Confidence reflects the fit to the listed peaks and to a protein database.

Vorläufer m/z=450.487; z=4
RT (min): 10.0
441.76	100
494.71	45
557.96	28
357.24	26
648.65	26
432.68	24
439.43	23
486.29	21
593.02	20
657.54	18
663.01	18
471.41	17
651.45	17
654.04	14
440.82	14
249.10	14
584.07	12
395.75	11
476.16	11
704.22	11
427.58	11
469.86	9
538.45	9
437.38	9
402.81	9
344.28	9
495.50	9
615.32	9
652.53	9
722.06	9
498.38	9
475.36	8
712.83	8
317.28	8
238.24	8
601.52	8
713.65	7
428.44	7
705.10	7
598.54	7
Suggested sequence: RTVEENEHISETVKK, probability 0.99
Molecular formula: C75H127N23O28 | Matched intensity: 30% | Cleavages seen: 7 of 14 | Species: Bacillus subtilis
Peak annotations:
441.76	100 "?"
494.71	45 "?"
557.96	28 "?"
357.24	26 "b3"
648.65	26 "?"
432.68	24 "?"
439.43	23 "?"
486.29	21 "b4"
593.02	20 "y10 2+"
657.54	18 "y11 2+"
663.01	18 "b11 2+"
471.41	17 "y8 2+"
651.45	17 "?"
654.04	14 "?"
440.82	14 "?"
249.10	14 "?"
584.07	12 "?"
395.75	11 "y10 3+"
476.16	11 "?"
704.22	11 "?"
427.58	11 "?"
469.86	9 "?"
538.45	9 "?"
437.38	9 "?"
402.81	9 "y7 2+"
344.28	9 "?"
495.50	9 "?"
615.32	9 "b5"
652.53	9 "?"
722.06	9 "y12 2+"
498.38	9 "b8 2+"
475.36	8 "y4"
712.83	8 "?"
317.28	8 "?"
238.24	8 "y4 2+"
601.52	8 "?"
713.65	7 "?"
428.44	7 "?"
705.10	7 "?"
598.54	7 "b10 2+"

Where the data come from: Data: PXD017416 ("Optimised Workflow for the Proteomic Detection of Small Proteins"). This one is from Bacillus subtilis subsp. subtilis str. 168. Recorded for this sample: strain: 168 trp+; material: cells (intracellular proteins); extract: Lys-C digest; method: LTQ Orbitrap Elite, CID. Tandem mass spectra were obtained by CID. Fragment m/z values are accurate only to about 0.5.